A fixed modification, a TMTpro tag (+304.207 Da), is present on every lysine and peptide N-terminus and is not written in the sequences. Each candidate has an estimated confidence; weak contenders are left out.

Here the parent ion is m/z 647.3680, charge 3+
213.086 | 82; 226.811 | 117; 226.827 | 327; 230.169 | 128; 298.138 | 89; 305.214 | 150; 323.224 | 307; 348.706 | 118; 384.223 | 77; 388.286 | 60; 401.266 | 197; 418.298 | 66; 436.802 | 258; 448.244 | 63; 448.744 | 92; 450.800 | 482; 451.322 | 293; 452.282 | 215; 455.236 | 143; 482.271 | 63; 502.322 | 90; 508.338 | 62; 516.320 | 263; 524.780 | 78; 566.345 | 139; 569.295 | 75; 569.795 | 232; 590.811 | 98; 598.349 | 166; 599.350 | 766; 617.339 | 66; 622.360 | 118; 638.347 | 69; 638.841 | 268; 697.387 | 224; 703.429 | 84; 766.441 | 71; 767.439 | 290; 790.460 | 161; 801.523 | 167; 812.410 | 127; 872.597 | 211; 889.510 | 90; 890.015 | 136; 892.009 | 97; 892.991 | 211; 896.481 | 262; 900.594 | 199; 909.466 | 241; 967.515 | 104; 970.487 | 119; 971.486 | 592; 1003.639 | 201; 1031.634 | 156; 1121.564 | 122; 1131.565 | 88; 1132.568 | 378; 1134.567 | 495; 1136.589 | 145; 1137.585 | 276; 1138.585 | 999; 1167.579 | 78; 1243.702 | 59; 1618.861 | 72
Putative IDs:
1. RGVLAVMPDMDK (almost certain, 99%)
Modifications: only the fixed ones
Elemental formula: C72[13C]14H148N18[15N]4O23S2
Precursor mass error: -3.0 ppm
Intensity explained: 28%
Bonds covered: 7 of 11
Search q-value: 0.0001
Measured neutral mass: 1939.082 Da
Residues the ladder does not order: R1-A5
Fragment assignments: 451.322 [y(1)] | 566.345 [y(2)] | 697.387 [y(3)] | 812.410 [y(4)] | 909.466 [y(5)] | 455.236 [y(5)++] | 801.523 [b(5)] | 401.266 [b(5)++] | 900.594 [b(6)] | 450.800 [b(6)++] | 1031.634 [b(7)] | 516.320 [b(7)++] | 1243.702 [b(9)] | 622.360 [b(9)++] | 1121.564 [y(7)-H2O] | 872.597 [a(6)] | 1003.639 [a(7)] | 305.214 [tag ion]

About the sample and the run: Proteolytic enzyme: trypsin. The mass spectrometer was Orbitrap Fusion Lumos.